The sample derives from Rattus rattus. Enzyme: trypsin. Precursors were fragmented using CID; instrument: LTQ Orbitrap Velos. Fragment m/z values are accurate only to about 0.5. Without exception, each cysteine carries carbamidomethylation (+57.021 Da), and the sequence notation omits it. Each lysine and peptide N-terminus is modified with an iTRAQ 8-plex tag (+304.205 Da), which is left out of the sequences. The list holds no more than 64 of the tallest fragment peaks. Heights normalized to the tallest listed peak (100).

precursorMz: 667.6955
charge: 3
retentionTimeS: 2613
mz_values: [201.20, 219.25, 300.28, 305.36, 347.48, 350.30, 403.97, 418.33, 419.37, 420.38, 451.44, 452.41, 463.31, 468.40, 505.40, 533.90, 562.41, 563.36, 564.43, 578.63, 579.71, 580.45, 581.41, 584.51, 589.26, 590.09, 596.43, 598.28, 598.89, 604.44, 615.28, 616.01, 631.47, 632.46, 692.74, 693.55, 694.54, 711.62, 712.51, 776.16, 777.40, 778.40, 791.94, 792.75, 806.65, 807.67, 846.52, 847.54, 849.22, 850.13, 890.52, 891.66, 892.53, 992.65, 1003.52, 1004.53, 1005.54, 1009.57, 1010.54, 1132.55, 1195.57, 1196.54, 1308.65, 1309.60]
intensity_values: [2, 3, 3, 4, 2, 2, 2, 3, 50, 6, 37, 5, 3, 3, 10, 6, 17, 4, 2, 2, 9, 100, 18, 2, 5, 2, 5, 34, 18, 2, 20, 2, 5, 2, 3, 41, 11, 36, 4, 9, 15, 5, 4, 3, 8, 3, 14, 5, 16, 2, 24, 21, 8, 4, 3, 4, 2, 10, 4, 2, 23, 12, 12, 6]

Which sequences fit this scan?
NPDSQYGELIEK
Chance of being right: 0.99

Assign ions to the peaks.
451.44: y1 +K, 580.45: y2 +E, 693.55: y3 +I, 347.48: y3++, 806.65: y4 +L, 468.40: y5++ +E, 992.65: y6 +G, 578.63: y7++ +Y, 791.94: y11++, 419.37: b1 +N, 631.47: b3 +PD, 846.52: b5 +SQ, 1009.57: b6 +Y, 505.40: b6++, 533.90: b7++ +G, 1195.57: b8 +E, 598.28: b8++, 1308.65: b9 +L, 711.62: b10++ +I, 776.16: b11++ +E, 562.41: y2-H2O, 420.38: b1 iso1, 452.41: y1 iso1, 563.36: y2-H2O iso1, 581.41: y2 iso1, 632.46: b3 iso1, 694.54: y3 iso1, 807.67: y4 iso1, 847.54: b5 iso1, 1010.54: b6 iso1, 1196.54: b8 iso1, 1309.60: b9 iso1

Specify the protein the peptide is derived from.
UMP-CMP kinase (Cmpk1, Q4KM73, Rattus norvegicus), residues 44 to 55.

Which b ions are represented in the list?
b1, b3, b5, b6, b7, b8, b9, b10 and b11.

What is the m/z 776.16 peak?
The peak at m/z 776.16 is the ion b11++, which here means the first 11 residues (NPDSQYGELIE), charge 2+.